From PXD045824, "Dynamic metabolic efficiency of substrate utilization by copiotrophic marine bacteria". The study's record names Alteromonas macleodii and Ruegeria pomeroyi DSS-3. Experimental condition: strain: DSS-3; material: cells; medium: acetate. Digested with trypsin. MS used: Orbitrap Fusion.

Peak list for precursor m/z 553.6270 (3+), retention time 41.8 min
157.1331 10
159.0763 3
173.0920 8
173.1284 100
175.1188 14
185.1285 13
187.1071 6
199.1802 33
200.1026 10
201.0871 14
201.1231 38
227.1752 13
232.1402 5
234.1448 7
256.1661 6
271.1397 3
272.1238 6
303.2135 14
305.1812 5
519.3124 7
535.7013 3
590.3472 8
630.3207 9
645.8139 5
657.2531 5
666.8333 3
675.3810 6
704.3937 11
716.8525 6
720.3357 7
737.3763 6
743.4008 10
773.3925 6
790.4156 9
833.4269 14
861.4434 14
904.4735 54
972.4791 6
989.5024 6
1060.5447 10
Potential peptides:
1. ILAAETAQADQNKASK	very strong
Modifications: none | Chemical formula: C69H119N21O26 | Precursor mass error: -2.6 ppm | Explained intensity: 27% | Cleavages seen: 10 of 15 | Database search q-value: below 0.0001 | Source protein: Serine--tRNA ligase (serS, Q5LR07) | Position in protein: 41-56 | Protein's organism: Ruegeria pomeroyi | Order taken from the database: E5-T6, Q11-K13, S15-K16
Fragment ions:
- 199.1802: a2
- 227.1752: b2
- 234.1448: y2
- 256.1661: int. LAA
- 271.1397: int. AQA
- 272.1238: int. AAE
- 305.1812: y3
- 645.8139: y12 2+
- 675.3810: y6
- 716.8525: y14 2+
- 773.3925: y15 2+
- 790.4156: y7
- 861.4434: y8
- 972.4791: y9-NH3
- 989.5024: y9
- 1060.5447: y10